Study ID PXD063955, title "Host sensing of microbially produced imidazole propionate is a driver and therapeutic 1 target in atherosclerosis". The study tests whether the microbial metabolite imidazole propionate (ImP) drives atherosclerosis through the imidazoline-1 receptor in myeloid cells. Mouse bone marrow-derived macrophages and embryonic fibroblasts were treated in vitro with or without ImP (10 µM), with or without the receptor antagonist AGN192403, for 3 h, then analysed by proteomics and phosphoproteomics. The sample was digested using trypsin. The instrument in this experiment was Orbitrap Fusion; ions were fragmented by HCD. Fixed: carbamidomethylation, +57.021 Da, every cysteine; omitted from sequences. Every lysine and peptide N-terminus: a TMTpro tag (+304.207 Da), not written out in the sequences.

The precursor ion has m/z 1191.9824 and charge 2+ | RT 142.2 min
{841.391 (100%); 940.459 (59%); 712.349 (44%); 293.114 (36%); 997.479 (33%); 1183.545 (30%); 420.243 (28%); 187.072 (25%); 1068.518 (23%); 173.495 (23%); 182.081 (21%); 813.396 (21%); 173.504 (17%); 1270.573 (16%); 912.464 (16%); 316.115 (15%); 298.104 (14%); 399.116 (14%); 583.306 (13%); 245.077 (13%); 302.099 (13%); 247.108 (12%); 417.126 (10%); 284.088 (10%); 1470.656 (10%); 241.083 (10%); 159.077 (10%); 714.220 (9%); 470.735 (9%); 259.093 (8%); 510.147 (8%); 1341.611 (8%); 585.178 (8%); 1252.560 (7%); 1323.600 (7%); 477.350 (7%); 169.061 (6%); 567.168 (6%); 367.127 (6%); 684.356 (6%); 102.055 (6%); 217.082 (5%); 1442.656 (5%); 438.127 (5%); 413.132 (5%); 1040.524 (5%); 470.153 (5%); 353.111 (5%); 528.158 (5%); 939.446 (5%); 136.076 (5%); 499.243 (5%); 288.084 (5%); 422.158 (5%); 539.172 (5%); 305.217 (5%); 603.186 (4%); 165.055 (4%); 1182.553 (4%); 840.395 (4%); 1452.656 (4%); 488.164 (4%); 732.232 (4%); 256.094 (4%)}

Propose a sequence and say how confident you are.
DYEEVGADSAEGDDEGEEY [confident]

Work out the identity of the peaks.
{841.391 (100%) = b4; 940.459 (59%) = b5; 712.349 (44%) = b3; 293.114 (36%) = y2-H2O; 997.479 (33%) = b6; 1183.545 (30%) = b8; 420.243 (28%) = b1; 187.072 (25%) = internal AD; 1068.518 (23%) = b7; 173.495 (23%) = unknown; 182.081 (21%) = y1; 813.396 (21%) = a4; 173.504 (17%) = unknown; 1270.573 (16%) = b9; 912.464 (16%) = a5; 316.115 (15%) = internal EGE; 298.104 (14%) = internal EGE-H2O; 399.116 (14%) = unknown; 583.306 (13%) = b2; 245.077 (13%) = internal DE; 302.099 (13%) = internal EGD; 247.108 (12%) = unknown; 417.126 (10%) = internal EGDD; 284.088 (10%) = internal EGD-H2O; 1470.656 (10%) = b11; 241.083 (10%) = internal EE-H2O; 159.077 (10%) = internal SA; 714.220 (9%) = unknown; 470.735 (9%) = unknown; 259.093 (8%) = internal EE; 510.147 (8%) = unknown; 1341.611 (8%) = b10; 585.178 (8%) = unknown; 1252.560 (7%) = b9-H2O; 1323.600 (7%) = b10-H2O; 477.350 (7%) = unknown; 169.061 (6%) = unknown; 567.168 (6%) = unknown; 367.127 (6%) = unknown; 684.356 (6%) = a3; 102.055 (6%) = immonium E; 217.082 (5%) = internal DE-CO; 1442.656 (5%) = a11; 438.127 (5%) = unknown; 413.132 (5%) = unknown; 1040.524 (5%) = a7; 470.153 (5%) = unknown; 353.111 (5%) = unknown; 528.158 (5%) = unknown; 939.446 (5%) = unknown; 136.076 (5%) = immonium Y; 499.243 (5%) = unknown; 288.084 (5%) = internal GDD; 422.158 (5%) = y3-H2O; 539.172 (5%) = unknown; 305.217 (5%) = intact tag; 603.186 (4%) = unknown; 165.055 (4%) = unknown; 1182.553 (4%) = unknown; 840.395 (4%) = unknown; 1452.656 (4%) = b11-H2O; 488.164 (4%) = unknown; 732.232 (4%) = unknown; 256.094 (4%) = unknown}

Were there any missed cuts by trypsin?
No, none.

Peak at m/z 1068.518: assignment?
Peak at m/z 1068.518, assigned b7: the first 7 residues (DYEEVGA), charge 1+.

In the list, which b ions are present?
b1, b2, b3, b4, b5, b6, b7, b8, b9, b10 and b11.